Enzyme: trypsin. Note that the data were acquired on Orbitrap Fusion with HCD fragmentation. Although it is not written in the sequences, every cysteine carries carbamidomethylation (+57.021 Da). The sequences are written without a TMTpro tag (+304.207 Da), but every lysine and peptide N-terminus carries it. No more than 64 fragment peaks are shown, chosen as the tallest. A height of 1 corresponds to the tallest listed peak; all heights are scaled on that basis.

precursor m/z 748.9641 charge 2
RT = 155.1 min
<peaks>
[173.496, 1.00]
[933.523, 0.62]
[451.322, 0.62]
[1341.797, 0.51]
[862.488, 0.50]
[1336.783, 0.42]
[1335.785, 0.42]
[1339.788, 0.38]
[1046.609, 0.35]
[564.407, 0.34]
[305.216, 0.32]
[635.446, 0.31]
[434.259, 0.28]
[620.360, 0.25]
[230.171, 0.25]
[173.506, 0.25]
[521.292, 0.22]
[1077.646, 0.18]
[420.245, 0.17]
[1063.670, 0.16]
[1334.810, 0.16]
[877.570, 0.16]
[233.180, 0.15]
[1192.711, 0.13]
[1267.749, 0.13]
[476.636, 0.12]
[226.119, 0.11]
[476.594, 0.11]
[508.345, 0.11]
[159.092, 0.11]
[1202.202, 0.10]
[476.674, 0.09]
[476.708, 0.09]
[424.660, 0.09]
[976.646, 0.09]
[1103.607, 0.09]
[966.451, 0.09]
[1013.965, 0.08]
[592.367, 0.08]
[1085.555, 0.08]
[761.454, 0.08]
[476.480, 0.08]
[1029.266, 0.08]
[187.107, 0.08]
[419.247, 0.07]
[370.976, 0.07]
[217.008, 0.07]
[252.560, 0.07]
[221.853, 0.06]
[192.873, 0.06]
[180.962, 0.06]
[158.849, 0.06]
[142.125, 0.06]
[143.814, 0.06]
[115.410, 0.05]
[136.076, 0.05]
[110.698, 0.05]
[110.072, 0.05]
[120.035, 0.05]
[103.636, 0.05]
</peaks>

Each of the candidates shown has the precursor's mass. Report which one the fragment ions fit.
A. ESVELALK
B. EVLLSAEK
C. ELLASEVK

A. Matched b and y ions: 12 for A, 4 for B and 5 for C.

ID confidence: 99%
Peak identities:
* 451.32 = y1
* 564.41 = y2
* 635.45 = y3
* 877.57 = y5
* 976.65 = y6
* 1063.67 = y7
* 434.26 = b1
* 521.29 = b2
* 620.36 = b3
* 862.49 = b5
* 933.52 = b6
* 1046.61 = b7
* 592.37 = a3
* 305.22 = whole tag